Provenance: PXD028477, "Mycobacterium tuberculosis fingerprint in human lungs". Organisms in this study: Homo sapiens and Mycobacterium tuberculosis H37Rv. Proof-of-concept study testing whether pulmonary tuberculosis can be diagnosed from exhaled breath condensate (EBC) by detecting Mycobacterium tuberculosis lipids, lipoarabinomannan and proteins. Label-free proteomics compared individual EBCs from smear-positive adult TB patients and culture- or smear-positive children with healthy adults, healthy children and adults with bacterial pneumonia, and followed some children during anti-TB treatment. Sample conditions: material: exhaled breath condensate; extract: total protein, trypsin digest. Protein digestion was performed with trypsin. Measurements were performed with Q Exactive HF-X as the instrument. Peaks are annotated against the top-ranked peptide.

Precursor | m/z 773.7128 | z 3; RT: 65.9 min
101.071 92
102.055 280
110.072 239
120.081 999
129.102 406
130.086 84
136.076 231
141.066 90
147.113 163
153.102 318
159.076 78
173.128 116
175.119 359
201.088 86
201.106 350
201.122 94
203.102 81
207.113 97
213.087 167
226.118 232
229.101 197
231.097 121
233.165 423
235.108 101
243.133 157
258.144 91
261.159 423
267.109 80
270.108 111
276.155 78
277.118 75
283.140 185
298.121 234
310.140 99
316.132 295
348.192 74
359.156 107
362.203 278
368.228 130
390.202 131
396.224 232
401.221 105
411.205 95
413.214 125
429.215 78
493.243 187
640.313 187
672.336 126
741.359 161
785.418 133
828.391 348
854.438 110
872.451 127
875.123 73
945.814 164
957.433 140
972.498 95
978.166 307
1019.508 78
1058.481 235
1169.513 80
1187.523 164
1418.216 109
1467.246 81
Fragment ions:
- 147.113: y1 +K
- 362.203: y3 +TN
- 493.243: y4 +M
- 640.313: y5 +F
- 741.359: y6 +T
- 828.391: y7 +S
- 957.433: y8 +E
- 1058.481: y9 +T
- 1187.523: y10 +E
- 261.159: b2 +IF
- 390.202: b3 +E
- 672.336: b6 +PQG
- 785.418: b7 +I
- 872.451: b8 +S
- 129.102: y1-18
- 130.086: y1-17
- 1169.513: y10-18
- 854.438: b8-18
- 233.165: a2
- 258.144: int(GIS)
- 283.140: int(PQG)
- 348.192: int(ISF)
- 396.224: int(PQGI)
- 101.071: Q immonium
- 102.055: E immonium
- 120.081: F immonium
Top hit: IFEPQGISFLETESTFMTNK (almost certain)
PTMs: none
Chemical formula: C105H159N23O34S
Bond coverage: 14 of 19
Protein: Inter-alpha-trypsin inhibitor heavy chain H4 (ITIH4, Q3T052)
Location: 179-198
Neutral mass: 2318.117 Da
Stretches of unproven order: I1-F2, P4-G6, F9-L10, T18-N19